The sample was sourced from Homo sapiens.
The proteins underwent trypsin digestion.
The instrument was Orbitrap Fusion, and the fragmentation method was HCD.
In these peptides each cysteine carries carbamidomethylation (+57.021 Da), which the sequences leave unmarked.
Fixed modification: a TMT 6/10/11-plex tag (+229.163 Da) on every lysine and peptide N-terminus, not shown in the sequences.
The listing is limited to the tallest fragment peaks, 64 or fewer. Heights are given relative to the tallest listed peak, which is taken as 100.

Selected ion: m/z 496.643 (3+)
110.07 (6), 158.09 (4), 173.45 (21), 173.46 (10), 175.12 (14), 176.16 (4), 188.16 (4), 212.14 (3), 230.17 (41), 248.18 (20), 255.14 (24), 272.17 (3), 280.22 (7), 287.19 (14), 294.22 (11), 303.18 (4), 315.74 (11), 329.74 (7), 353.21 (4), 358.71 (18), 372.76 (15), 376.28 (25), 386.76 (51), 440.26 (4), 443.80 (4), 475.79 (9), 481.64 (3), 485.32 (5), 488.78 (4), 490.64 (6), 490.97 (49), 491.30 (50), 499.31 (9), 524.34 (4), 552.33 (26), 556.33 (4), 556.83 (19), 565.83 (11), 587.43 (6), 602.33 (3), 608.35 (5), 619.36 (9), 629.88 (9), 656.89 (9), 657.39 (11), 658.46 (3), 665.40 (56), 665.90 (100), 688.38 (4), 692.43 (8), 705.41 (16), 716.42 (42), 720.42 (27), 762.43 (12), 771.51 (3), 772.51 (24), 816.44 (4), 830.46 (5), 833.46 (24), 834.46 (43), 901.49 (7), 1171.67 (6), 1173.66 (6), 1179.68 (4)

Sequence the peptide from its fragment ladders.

The precursor at m/z 496.643 with charge 3+ has a neutral mass of 1486.907 Da.

y series, reading in from the C-terminus, initial value water plus a proton (19.018):
y1 376.28: +357.26 = K(+229.16)
y2 491.30: +115.02 = D
y3 619.36: +128.06 = Q
y4 716.42: +97.06 = P
y5 830.46: +114.04 = N
y6 901.49: +71.03 = A
End of the y ladder to MH+: 586.42 = K(+229.16) with the terminal +229.16

b ladder, starting at 1.007 for a proton, read from the N-terminus:
b1 587.43: +586.42 = K(+229.16) with the terminal +229.16
b2 658.46: +71.03 = A
b3 772.51: +114.05 = N

Result: KANPQDK, 1486.908 Da (calculated).

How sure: secure
Peak identities:
  376.28 y1
  491.30 y2
  619.36 y3
  716.42 y4
  358.71 y4²⁺
  830.46 y5
  901.49 y6
  587.43 b1
  294.22 b1²⁺
  658.46 b2
  329.74 b2²⁺
  772.51 b3
  386.76 b3²⁺
  499.31 b5²⁺
  556.83 b6²⁺
  602.33 y3-NH3
  490.64 precursor-H2O³⁺
  490.97 precursor-NH3³⁺
  230.17 whole tag